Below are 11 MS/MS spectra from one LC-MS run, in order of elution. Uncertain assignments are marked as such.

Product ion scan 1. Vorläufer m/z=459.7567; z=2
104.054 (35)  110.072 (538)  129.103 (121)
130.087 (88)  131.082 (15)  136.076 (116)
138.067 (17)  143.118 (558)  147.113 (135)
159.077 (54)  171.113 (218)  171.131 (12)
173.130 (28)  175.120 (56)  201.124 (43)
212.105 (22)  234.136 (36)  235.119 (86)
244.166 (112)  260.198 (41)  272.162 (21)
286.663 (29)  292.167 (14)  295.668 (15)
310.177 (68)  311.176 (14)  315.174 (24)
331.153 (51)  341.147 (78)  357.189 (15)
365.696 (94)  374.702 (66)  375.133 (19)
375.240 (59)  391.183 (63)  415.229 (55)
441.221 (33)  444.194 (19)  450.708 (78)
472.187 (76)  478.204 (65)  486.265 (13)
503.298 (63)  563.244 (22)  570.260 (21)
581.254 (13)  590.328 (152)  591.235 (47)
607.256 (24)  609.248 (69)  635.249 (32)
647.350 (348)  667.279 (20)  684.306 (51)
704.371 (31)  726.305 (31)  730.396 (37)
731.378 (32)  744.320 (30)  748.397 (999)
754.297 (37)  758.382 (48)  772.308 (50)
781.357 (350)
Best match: AVTGSQTVR
Chance of being right: 99%
Close rivals: nothing close
Elemental formula: C37H67N13O14
Bond coverage: 6 of 8
Protein's organism: Nitratidesulfovibrio vulgaris
Order not shown by the fragments: A1-V2, T7-V8
Fragment matches:
131.082 → internal TG-CO
143.118 → a2
159.077 → internal TG
171.113 → b2
173.130 → internal VT-CO
175.120 → y1
201.124 → internal VT
244.166 → a3
272.162 → b3
286.663 → y5-H2O++
295.668 → y5++
311.176 → b4-H2O
315.174 → y6-H2O++
365.696 → y7-H2O++
374.702 → y7++
375.240 → y3
415.229 → y8-H2O++
486.265 → y4-NH3
503.298 → y4
590.328 → y5
647.350 → y6
731.378 → y7-NH3
748.397 → y7
Looks chimeric with: HPNEMYK (2+), giving y1 147.113, b2 235.119, y2 310.177, y3 441.221, b4 478.204, y4 570.260, b5 609.248, y5 684.306, b6 772.308, y6 781.357

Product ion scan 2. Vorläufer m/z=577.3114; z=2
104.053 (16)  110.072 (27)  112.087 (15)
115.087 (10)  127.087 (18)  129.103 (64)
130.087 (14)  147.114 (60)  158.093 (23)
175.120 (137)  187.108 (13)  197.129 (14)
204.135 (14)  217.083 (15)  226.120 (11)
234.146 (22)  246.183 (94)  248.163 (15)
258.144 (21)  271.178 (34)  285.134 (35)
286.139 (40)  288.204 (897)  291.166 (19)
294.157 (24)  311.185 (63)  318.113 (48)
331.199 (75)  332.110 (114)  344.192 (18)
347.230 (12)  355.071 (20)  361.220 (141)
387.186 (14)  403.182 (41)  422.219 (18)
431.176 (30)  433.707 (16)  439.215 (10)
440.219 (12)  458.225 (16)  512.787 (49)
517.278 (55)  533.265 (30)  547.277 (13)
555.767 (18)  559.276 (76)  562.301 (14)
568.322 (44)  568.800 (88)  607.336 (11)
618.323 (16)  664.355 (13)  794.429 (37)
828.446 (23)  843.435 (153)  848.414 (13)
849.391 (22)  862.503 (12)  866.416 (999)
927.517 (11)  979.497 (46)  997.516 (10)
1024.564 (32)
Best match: GPRPQAGSDLR
Chance of being right: 99%
Close rivals: nothing close
Elemental formula: C47H80N18O16
Bond coverage: 6 of 10
Protein's organism: Nitratidesulfovibrio vulgaris
Order not shown by the fragments: G1-R3, P4-Q5, S8-D9
Fragment matches:
112.087 → immonium R-NH3
127.087 → a2
158.093 → y1-NH3
175.120 → y1
226.120 → internal PQ
271.178 → y2-NH3
288.204 → y2
294.157 → b3-NH3
311.185 → b3
422.219 → y8++
433.707 → b9++
568.800 → prec-NH3++
607.336 → b6
618.323 → y6
664.355 → b7
843.435 → y8
848.414 → b9-H2O
849.391 → b9-NH3
866.416 → b9
979.497 → b10
Looks chimeric with: KPVAHMVVSGK (2+), giving y1 147.114, y2 204.135, y3 291.166, y8 828.446, b8 862.503, y9 927.517, y10 1024.564

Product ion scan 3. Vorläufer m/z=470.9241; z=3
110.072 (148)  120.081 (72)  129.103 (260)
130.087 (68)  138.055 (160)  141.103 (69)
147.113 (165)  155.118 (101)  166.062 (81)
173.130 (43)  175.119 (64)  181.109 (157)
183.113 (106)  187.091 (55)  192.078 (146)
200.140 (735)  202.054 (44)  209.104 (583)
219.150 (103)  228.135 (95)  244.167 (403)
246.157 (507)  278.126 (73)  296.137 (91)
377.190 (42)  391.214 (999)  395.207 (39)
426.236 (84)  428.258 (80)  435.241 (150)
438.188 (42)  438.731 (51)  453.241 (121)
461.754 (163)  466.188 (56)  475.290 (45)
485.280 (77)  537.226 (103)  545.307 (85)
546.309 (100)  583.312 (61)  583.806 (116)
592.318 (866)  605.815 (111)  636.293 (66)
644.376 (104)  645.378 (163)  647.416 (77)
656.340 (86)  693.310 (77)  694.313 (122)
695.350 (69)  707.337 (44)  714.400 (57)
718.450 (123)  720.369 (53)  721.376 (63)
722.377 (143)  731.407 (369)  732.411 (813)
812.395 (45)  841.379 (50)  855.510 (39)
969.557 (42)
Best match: VTAEVVEHGRGEK
Chance of being right: 90%
Close rivals: nothing close
Elemental formula: C59H99N19O21
Bond coverage: 5 of 12
Protein's organism: Nitratidesulfovibrio vulgaris
Order not shown by the fragments: A3-V6, E7-H8, G9-E12
Fragment matches:
110.072 → immonium H
129.103 → y1-H2O
130.087 → y1-NH3
147.113 → y1
173.130 → a2
183.113 → b2-H2O
244.167 → a3
546.309 → y5
605.815 → y11++
656.340 → y12++
812.395 → y7

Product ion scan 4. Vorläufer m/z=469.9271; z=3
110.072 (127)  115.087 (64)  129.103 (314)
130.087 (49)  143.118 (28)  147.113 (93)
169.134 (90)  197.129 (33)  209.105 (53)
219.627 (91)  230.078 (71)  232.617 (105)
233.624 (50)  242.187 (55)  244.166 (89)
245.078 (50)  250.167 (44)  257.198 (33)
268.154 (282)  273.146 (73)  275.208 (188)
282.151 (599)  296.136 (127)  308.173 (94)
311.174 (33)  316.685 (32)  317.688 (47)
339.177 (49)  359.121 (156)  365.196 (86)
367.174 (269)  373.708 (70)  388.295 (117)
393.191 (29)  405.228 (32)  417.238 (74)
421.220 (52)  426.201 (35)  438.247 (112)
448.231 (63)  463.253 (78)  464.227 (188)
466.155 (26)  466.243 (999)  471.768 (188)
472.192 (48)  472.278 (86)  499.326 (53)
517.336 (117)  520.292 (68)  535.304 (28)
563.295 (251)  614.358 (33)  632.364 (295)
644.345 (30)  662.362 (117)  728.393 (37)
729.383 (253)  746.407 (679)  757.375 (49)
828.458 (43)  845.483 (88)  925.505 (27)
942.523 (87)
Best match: TGHAVPVNDEIKK
Chance of being right: 99%
Close rivals: nothing close
Elemental formula: C61H102N18O20
Bond coverage: 11 of 12
Protein's organism: Methanococcus maripaludis
Order not shown by the fragments: T1-G2
Fragment matches:
110.072 → immonium H
129.103 → y1-H2O
130.087 → y1-NH3
147.113 → y1
169.134 → internal VP-CO
197.129 → internal VP
209.105 → internal HA
230.078 → internal ND
233.624 → b5++
242.187 → internal IK
245.078 → internal DE
250.167 → y4-H2O++
257.198 → y2-H2O
273.146 → b6-H2O++
275.208 → y2
282.151 → b6++
296.136 → b3
308.173 → y5-NH3++
311.174 → internal PVN
316.685 → y5++
339.177 → a4
359.121 → internal NDE
365.196 → y6-NH3++
367.174 → b4
373.708 → y6++
388.295 → y3
405.228 → internal HAVP
417.238 → y11+++
426.201 → internal PVND
438.247 → a5
448.231 → b5-H2O
463.253 → y8-NH3++
466.243 → b5
471.768 → y8++
499.326 → y4-H2O
517.336 → y4
535.304 → a6
563.295 → b6
614.358 → y5-H2O
632.364 → y5
662.362 → b7
728.393 → y6-H2O
729.383 → y6-NH3
746.407 → y6
845.483 → y7
925.505 → y8-NH3
942.523 → y8

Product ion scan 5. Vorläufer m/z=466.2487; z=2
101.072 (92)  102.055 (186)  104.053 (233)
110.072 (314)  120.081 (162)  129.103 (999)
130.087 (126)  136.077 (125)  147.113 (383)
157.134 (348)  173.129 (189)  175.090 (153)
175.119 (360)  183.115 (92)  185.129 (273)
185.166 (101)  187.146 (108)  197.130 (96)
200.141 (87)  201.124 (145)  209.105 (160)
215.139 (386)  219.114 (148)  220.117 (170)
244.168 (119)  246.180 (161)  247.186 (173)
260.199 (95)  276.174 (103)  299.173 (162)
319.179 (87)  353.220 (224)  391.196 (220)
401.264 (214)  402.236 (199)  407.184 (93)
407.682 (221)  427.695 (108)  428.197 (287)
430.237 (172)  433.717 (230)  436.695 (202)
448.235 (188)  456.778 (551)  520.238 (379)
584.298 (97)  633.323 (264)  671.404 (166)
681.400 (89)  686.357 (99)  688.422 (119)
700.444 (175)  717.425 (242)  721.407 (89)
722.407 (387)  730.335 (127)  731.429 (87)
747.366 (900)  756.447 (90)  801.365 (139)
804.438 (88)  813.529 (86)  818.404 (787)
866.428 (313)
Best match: IANLESER
Chance of being right: 99%
Close rivals: nothing close
Elemental formula: C38H66N12O15
Bond coverage: 6 of 7
Protein's organism: Nitratidesulfovibrio vulgaris
Order not shown by the fragments: S6-E7
Fragment matches:
102.055 → immonium E
157.134 → a2
175.119 → y1
185.129 → b2
299.173 → b3
391.196 → y3
520.238 → y4
633.323 → y5
730.335 → y6-NH3
747.366 → y6
818.404 → y7

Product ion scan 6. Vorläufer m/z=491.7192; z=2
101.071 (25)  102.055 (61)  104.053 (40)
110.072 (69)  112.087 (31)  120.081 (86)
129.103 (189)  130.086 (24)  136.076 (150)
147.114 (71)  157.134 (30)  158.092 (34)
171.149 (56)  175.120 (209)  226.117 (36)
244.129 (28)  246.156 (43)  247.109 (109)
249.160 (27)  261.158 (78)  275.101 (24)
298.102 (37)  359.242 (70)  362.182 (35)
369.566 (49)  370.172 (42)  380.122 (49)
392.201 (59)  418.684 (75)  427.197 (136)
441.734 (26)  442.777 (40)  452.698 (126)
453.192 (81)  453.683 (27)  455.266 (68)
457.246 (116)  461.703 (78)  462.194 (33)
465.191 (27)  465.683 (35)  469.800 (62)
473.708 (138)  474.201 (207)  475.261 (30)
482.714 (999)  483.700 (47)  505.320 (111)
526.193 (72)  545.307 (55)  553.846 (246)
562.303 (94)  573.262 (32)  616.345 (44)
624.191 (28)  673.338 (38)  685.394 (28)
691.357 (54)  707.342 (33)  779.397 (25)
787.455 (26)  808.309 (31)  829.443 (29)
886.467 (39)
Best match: FMDDDALR
Chance of being right: 55%
Close rivals: anything else (45%)
Fragment matches:
104.053 → immonium M
112.087 → immonium R-NH3
120.081 → immonium F
158.092 → y1-NH3
175.120 → y1
359.242 → y3
457.246 → y4-NH3
482.714 → prec-H2O++
624.191 → b5
808.309 → b7

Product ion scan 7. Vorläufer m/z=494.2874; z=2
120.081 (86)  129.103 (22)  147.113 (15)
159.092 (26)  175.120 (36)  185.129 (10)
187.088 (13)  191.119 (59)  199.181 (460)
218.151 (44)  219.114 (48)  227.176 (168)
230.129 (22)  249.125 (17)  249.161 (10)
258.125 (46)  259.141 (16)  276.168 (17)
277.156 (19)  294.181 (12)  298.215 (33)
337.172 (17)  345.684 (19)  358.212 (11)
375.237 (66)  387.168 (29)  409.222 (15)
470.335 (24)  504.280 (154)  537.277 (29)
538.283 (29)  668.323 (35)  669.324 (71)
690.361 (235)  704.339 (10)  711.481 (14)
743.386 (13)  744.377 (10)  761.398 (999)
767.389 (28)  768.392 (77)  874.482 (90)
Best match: LIAWEVTR
Chance of being right: 99%
Close rivals: nothing close
Elemental formula: C46H74N12O12
Bond coverage: 7 of 7
Protein's organism: Nitratidesulfovibrio vulgaris
Order not shown by the fragments: none
Fragment matches:
159.092 → immonium W
175.120 → y1
185.129 → internal IA
199.181 → a2
227.176 → b2
230.129 → internal AW-CO
258.125 → internal AW
259.141 → y2-NH3
276.168 → y2
298.215 → b3
337.172 → y5-NH3++
345.684 → y5++
358.212 → y3-NH3
375.237 → y3
387.168 → internal AWE
504.280 → y4
690.361 → y5
743.386 → y6-H2O
744.377 → y6-NH3
761.398 → y6
874.482 → y7
Looks chimeric with: AFVMQFSR (2+), giving b2 219.114, y3 409.222, y4 537.277, y5 668.323, y6 767.389

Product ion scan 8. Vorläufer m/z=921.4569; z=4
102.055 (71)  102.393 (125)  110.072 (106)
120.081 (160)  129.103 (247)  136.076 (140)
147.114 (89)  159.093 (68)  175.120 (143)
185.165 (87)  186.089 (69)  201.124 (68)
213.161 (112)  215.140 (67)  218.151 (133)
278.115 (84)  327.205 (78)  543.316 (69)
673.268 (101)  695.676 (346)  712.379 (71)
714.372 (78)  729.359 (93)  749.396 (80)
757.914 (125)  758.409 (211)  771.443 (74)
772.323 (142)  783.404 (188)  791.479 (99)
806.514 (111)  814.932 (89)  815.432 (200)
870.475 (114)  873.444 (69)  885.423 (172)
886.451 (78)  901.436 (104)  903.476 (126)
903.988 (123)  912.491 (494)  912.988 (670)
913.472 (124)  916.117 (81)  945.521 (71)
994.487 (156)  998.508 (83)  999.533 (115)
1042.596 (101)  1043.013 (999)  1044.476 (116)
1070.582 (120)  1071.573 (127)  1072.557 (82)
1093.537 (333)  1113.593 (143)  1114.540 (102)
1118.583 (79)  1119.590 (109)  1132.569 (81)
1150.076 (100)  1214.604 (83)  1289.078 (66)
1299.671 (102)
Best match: LDDEAEVLIDAAEITPGEGAAQAMSDAPAVKEGKDR
Chance of being right: 90%
Close rivals: nothing close
Elemental formula: C154H252N42O60S
Bond coverage: 12 of 35
Protein's organism: Nitratidesulfovibrio vulgaris
Order not shown by the fragments: L1-E6, V7-L8, D10-A12, G17-E18, G19-D26, A27-E32, G33-D35
Fragment matches:
102.055 → immonium E
159.093 → y4+++
175.120 → y1
201.124 → a2
673.268 → b6
695.676 → y21+++
729.359 → y22+++
885.423 → b8
901.436 → y18++
994.487 → y20++
998.508 → b9
1043.013 → y21++
1070.582 → y10
1093.537 → y22++
1150.076 → y23++
1214.604 → y24++

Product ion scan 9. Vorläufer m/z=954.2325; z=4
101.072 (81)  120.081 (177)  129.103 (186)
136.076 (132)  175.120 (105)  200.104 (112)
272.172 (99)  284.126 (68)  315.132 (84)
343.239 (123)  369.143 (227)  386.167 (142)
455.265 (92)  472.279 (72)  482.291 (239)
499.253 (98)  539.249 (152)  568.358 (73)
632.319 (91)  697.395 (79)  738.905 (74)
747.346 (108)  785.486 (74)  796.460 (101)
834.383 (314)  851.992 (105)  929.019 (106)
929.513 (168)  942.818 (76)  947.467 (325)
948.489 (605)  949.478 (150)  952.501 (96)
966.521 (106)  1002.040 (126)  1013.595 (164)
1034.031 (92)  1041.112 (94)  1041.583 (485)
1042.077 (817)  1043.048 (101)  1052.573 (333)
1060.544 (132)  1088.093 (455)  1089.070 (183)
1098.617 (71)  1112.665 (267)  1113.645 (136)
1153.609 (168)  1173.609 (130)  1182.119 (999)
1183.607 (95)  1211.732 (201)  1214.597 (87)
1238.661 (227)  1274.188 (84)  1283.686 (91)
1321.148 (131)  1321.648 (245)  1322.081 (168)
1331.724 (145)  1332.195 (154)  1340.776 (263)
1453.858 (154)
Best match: EGFKVTTAEDGLDGLEKLYSSEGVDLIISDVNM[Oxidation]PR
Chance of being right: 90%
Close rivals: nothing close
Elemental formula: C165H265N41O60S
Bond coverage: 10 of 34
Protein's organism: Nitratidesulfovibrio vulgaris
Order not shown by the fragments: E1-L18, S20-D25, V31-M33
Fragment matches:
120.081 → immonium F
136.076 → immonium Y
175.120 → y1
272.172 → y2
632.319 → y5
747.346 → y6
834.383 → y7
947.467 → y8
952.501 → b18++
1034.031 → b19++
1060.544 → y9
1173.609 → y10
1321.148 → b25++
1321.648 → b25++ iso1
Looks chimeric with: VGIGQLEVVDLSILEPVK (2+), giving b5 455.265, y4 472.279, b7 697.395, b8 796.460, y9 1013.595, y10 1112.665, y11 1211.732, y12 1340.776, y13 1453.858

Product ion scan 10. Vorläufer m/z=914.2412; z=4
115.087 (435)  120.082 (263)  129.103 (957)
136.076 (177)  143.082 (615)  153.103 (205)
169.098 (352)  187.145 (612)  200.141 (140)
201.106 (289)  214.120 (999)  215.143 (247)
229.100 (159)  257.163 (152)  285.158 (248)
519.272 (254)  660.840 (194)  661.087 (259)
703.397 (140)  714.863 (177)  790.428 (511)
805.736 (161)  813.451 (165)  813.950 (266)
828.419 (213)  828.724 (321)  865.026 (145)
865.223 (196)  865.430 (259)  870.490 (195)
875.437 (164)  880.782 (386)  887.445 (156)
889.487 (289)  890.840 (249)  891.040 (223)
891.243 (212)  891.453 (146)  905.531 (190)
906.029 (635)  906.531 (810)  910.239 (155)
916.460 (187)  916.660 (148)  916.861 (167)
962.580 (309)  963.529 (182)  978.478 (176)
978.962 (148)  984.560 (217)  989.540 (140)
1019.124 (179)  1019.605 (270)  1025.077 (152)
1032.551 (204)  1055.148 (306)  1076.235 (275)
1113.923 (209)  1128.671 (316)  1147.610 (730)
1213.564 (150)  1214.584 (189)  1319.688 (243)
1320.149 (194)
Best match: TLTLMEGIREETEALEVLHDVSVAKVSAIGVGMR
Chance of being right: 60%
Close rivals: anything else (40%)
Fragment matches:
187.145 → a2
215.143 → b2
519.272 → y5
703.397 → y7
790.428 → y8
813.451 → y16++
813.950 → y16++ iso1
889.487 → y9

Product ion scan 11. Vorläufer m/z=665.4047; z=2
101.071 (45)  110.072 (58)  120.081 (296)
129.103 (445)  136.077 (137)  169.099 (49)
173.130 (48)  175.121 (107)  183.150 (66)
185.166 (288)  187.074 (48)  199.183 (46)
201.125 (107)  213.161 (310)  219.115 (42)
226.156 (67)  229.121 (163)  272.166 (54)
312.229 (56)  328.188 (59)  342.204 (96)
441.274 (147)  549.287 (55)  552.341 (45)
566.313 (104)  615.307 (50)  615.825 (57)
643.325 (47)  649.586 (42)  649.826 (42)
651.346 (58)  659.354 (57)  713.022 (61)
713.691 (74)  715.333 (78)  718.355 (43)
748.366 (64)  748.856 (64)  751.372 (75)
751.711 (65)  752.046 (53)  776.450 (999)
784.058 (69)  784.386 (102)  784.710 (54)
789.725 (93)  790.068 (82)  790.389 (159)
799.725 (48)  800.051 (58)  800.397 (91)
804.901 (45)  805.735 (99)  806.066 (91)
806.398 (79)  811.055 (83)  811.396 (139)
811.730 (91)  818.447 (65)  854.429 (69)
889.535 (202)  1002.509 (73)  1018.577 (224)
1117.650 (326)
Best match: IVVELPLPFFR
Chance of being right: 99%
Close rivals: nothing close
Elemental formula: C67H104N14O14
Bond coverage: 6 of 10
Protein's organism: Nitratidesulfovibrio vulgaris
Order not shown by the fragments: I1-V2, P6-L7, P8-F10
Fragment matches:
120.081 → immonium F
175.121 → y1
185.166 → a2
201.125 → internal VE-CO
213.161 → b2
229.121 → internal VE
312.229 → b3
328.188 → internal VVE
342.204 → internal VEL
441.274 → b4
549.287 → y4-NH3
566.313 → y4
776.450 → y6
889.535 → y7
1018.577 → y8
1117.650 → y9

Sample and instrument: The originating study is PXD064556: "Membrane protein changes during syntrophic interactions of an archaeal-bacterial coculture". Species listed for the study: Nitratidesulfovibrio vulgaris str. Hildenborough and Methanococcus maripaludis S2. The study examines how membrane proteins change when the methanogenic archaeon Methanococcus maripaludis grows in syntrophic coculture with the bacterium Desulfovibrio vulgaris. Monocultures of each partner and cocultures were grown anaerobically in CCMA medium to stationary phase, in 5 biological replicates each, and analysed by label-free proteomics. Recorded for this sample: material: whole cells; medium: CCMA medium, anaerobic, 37 °C; time: stationary phase. Digestion enzyme: trypsin. Data were collected with HCD fragmentation on Orbitrap Exploris 480.